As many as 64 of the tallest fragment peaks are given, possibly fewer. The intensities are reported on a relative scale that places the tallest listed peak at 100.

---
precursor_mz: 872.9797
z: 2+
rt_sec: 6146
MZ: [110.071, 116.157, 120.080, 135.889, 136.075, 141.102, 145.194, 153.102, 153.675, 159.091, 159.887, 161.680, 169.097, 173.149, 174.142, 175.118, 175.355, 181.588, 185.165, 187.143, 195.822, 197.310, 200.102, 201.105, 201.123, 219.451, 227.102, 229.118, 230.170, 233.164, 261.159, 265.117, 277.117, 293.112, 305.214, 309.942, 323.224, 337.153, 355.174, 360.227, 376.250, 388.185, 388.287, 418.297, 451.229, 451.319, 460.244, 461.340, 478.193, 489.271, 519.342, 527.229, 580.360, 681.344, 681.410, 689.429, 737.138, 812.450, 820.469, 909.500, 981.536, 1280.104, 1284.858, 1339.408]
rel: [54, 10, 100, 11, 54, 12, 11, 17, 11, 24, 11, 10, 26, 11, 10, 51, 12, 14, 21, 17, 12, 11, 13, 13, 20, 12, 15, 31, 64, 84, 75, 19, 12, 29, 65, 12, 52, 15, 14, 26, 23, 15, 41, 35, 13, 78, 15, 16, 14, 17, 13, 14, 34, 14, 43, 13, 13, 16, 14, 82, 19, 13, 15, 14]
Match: FLVEYIAPMTEK(+304.21) - 0.99
Formula: C76[13C]7H130N14[15N]2O22S
Monoisotopic mass: 1743.9442 Da
Mass error: +0.4 ppm
Share of listed intensity explained: 40%
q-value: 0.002
Observed mass: 1743.945 Da
Fragment ions: y1 (451.319), y2 (580.360), y3 (681.410), y4 (812.450), y5 (909.500), b2 (261.159), b3 (360.227), b4 (489.271), a2 (233.164), immonium F (120.080), immonium Y (136.075), whole tag (305.214)

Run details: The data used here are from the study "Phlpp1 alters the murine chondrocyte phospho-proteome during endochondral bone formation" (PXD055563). In terms of species, the sample is from Mus musculus. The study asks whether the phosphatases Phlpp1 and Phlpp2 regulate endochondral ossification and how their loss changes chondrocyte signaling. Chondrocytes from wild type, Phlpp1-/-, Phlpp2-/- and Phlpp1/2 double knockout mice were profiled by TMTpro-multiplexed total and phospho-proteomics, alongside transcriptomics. Conditions of this sample: material: chondrocytes; extract: total protein (unenriched); fraction: 10. enzyme=trypsin. Data were collected on Orbitrap Fusion Lumos.